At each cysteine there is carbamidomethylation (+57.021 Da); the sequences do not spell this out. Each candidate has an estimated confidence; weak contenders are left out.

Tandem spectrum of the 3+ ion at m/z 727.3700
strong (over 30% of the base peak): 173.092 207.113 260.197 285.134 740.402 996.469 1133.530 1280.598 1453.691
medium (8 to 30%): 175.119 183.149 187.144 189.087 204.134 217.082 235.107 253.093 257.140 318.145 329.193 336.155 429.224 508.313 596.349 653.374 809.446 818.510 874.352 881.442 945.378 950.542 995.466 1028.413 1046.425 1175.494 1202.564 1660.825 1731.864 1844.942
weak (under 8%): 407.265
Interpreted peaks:
ion	m/z
a2	207.113
y8	740.402
y19	1731.864
y18	1660.825
b2	235.107
y10	950.542
y3	329.193
b3-18	318.145
y6	596.349
b3	336.155
y7	653.374
y1	175.119
y20	1844.942
Assignment: SFTLASSETGVGAPISGPGIPGR with a sodium ion in place of a proton (+21.982 Da); the site is not settled (possible)

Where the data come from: The material is from Homo sapiens. Sample details: material: cerebrospinal fluid. The digesting enzyme was trypsin. What were the spectra measured on? Q Exactive. Processing: isotope clusters collapsed and converted to charge 1; other peaks left as measured.